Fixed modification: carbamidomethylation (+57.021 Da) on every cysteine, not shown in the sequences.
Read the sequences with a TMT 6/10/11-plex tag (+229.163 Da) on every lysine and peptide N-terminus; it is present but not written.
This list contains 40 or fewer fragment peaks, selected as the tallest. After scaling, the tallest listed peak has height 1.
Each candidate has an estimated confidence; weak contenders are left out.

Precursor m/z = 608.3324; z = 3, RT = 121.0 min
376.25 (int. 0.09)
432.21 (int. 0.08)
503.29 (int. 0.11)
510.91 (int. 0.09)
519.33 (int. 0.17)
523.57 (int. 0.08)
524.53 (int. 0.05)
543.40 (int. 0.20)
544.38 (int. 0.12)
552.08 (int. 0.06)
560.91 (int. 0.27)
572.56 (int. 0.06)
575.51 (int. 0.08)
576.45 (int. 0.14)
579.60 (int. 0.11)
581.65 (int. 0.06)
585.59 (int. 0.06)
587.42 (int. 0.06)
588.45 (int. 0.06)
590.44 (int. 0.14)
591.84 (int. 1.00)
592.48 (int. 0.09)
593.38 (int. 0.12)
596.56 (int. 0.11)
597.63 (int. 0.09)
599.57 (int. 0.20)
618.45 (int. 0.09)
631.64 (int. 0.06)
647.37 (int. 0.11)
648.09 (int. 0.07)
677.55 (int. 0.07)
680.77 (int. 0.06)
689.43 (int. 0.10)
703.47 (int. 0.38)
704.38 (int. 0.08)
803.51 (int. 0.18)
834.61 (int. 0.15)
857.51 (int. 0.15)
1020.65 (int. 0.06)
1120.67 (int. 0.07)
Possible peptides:
* SIICPGYNAVLHIH | 99%
Formula: C80[13C]4H132N21[15N]O21S | Monoisotopic mass: 1821.9763 Da | Bonds covered: 8 of 13 | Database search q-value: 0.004 | Neutral mass: 1821.975 Da | Cleavage: one end was not made by the enzyme | Residues the ladder does not order: S1-I3, P5-G6, L11-I13
Matched peaks:
503.29,y13^3 or y9-H2O^2
510.91,b7^2
519.33,y4
543.40,b3
560.91,y10^2
618.45,y5
689.43,y6
703.47,b4
704.38,b4 iso1
803.51,y7
834.61,b13^2
857.51,b6
1020.65,b7
1120.67,y10

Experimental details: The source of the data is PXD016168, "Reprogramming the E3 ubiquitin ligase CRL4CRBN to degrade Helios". Species: Homo sapiens. Sample conditions: run type: fraction series; strain: Jurkat; material: cells; health: T-cell acute lymphoblastic leukemia cell line; time: 4 hours; tmt channels: vehicle (DMSO) x3, ALV1 1 µM, ALV2 1 µM; fraction: 24. Digestion of the proteins employed trypsin. Fragmentation: CID; instrument: Orbitrap Fusion Lumos. Fragments were measured at unit resolution, so match them within 0.5 m/z.